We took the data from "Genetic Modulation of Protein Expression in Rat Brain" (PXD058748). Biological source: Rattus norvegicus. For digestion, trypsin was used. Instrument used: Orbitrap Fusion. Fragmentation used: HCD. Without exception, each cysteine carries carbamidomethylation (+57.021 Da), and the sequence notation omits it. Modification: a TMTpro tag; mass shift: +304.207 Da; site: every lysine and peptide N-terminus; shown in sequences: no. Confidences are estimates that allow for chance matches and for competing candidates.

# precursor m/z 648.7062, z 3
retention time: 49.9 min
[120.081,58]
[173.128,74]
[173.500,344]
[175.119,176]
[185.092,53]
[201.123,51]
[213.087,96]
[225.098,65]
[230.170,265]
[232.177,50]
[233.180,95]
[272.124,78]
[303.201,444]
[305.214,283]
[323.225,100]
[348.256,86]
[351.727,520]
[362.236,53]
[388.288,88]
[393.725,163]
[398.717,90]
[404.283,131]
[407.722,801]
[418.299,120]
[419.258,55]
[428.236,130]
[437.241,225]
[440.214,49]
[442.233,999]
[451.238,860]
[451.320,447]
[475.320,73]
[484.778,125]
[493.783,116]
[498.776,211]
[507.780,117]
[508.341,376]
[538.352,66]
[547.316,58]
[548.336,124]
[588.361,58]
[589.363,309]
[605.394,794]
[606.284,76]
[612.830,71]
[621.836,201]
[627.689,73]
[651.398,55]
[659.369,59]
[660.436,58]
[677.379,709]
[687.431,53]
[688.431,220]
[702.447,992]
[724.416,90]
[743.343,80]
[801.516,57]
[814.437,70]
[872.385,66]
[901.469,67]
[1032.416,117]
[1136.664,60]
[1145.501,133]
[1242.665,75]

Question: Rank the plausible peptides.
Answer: VGSEHSLLDPPGK (99%)

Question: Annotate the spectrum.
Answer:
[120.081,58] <?>
[173.128,74] <int SL-28>
[173.500,344] <?>
[175.119,176] <?>
[185.092,53] <int DP-28>
[201.123,51] <int SL>
[213.087,96] <int DP>
[225.098,65] <int HS>
[230.170,265] <?>
[232.177,50] <?>
[233.180,95] <?>
[272.124,78] <?>
[303.201,444] <y3^2+>
[305.214,283] <intact tag>
[323.225,100] <?>
[348.256,86] <?>
[351.727,520] <y4^2+>
[362.236,53] <?>
[388.288,88] <?>
[393.725,163] <?>
[398.717,90] <b5-18^2+>
[404.283,131] <b1>
[407.722,801] <b5^2+>
[418.299,120] <?>
[419.258,55] <?>
[428.236,130] <?>
[437.241,225] <?>
[440.214,49] <?>
[442.233,999] <b6-18^2+>
[451.238,860] <b6^2+>
[451.320,447] <y1>
[475.320,73] <?>
[484.778,125] <?>
[493.783,116] <?>
[498.776,211] <b7-18^2+>
[507.780,117] <b7^2+>
[508.341,376] <y2>
[538.352,66] <?>
[547.316,58] <?>
[548.336,124] <b3>
[588.361,58] <?>
[589.363,309] <?>
[605.394,794] <y3>
[606.284,76] <?>
[612.830,71] <b9-18^2+>
[621.836,201] <b9^2+>
[627.689,73] <?>
[651.398,55] <?>
[659.369,59] <b4-18>
[660.436,58] <?>
[677.379,709] <b4>
[687.431,53] <?>
[688.431,220] <?>
[702.447,992] <y4>
[724.416,90] <?>
[743.343,80] <?>
[801.516,57] <?>
[814.437,70] <b5>
[872.385,66] <?>
[901.469,67] <b6>
[1032.416,117] <?>
[1136.664,60] <?>
[1145.501,133] <?>
[1242.665,75] <b9>
Likely also present: GINVILCEHSNTER, charge 3, m/z 649.34; its peaks: 175.119 [y1], 475.320 [b2], 589.363 [b3], 606.284 [y5], 688.431 [b4], 743.343 [y6], 801.516 [b5], 872.385 [y7], 1032.416 [y8], 1145.501 [y9]